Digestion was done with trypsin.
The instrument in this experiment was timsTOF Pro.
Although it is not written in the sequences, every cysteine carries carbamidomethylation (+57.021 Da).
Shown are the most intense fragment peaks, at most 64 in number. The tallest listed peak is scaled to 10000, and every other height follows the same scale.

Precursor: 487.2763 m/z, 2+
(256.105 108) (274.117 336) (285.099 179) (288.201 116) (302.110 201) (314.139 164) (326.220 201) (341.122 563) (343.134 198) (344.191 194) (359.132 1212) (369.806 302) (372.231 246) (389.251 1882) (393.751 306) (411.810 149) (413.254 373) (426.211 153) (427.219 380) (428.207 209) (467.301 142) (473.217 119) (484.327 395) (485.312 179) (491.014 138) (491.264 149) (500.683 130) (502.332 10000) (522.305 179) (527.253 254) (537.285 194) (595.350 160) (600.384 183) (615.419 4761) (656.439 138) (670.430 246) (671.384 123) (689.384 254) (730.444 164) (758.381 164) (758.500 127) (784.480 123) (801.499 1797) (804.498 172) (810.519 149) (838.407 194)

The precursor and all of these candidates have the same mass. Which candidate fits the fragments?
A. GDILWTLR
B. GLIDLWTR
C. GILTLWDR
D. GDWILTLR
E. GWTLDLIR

GDWILTLR, listed as D. Matching b and y ions: 3 for A, 0 for B, 0 for C, 6 for D and 2 for E.

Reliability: secure, 99%
Assignments:
m/z 288.201: y2
m/z 389.251: y3
m/z 502.332: y4
m/z 615.419: y5
m/z 801.499: y6
m/z 359.132: b3
m/z 372.231: y3-NH3
m/z 484.327: y4-H2O
m/z 485.312: y4-NH3
m/z 784.480: y6-NH3
m/z 341.122: b3-H2O
m/z 413.254: internal-WIL